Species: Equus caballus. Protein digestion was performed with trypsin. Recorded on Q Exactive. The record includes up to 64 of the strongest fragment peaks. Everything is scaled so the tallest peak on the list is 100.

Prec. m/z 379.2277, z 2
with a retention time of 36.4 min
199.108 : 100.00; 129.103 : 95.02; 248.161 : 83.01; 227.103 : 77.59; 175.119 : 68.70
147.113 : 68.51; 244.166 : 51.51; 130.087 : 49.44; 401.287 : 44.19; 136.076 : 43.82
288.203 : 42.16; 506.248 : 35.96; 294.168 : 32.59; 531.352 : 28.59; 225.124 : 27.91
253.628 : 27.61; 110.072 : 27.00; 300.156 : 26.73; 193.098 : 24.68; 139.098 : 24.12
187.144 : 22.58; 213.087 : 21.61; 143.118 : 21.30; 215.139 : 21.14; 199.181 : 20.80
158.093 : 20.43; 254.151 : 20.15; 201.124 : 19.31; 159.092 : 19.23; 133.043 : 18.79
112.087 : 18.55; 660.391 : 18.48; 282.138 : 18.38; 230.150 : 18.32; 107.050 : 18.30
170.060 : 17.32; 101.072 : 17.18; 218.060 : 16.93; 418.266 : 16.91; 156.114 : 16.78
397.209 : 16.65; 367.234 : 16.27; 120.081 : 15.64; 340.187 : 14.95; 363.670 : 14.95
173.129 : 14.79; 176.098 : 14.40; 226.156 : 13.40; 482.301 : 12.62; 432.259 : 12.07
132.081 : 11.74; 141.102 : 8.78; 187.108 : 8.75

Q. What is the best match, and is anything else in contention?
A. PELGITK
Match confidence: 99%
Other candidates: n/a

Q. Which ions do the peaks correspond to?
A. 129.103 y1-H2O, 130.087 y1-NH3, 147.113 y1, 199.108 a2, 201.124 y4-NH3++, 227.103 b2, 230.150 y2-H2O, 248.161 y2, 300.156 ELG internal, 340.187 b3, 397.209 b4, 418.266 y4, 531.352 y5, 660.391 y6